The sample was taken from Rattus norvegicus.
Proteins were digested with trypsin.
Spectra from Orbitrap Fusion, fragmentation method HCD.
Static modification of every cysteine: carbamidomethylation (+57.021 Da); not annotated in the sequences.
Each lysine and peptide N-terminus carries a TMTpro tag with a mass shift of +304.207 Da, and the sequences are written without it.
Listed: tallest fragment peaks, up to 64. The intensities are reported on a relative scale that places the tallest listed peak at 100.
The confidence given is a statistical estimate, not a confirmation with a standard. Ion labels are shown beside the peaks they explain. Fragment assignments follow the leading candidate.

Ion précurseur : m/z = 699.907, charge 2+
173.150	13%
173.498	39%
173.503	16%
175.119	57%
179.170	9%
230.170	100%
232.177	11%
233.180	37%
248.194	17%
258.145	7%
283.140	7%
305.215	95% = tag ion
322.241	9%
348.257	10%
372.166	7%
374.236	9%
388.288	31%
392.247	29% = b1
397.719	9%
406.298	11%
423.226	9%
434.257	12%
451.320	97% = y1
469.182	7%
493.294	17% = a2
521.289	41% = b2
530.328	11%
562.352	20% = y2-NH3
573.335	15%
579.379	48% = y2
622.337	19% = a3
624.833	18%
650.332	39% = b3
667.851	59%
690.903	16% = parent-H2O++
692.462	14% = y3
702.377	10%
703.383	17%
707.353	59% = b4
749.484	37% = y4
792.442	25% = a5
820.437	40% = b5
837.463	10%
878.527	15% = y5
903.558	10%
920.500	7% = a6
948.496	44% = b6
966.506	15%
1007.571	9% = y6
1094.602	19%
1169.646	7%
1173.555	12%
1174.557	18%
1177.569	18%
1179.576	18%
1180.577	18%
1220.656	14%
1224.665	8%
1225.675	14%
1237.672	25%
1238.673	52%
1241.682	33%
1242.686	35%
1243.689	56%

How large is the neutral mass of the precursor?
1397.799 Da = 2 × (m/z − 1.00728).

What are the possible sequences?
1. SEEGLQK: 0.99

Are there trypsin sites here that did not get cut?
No.

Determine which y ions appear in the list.
y1, y2, y3, y4, y5 and y6.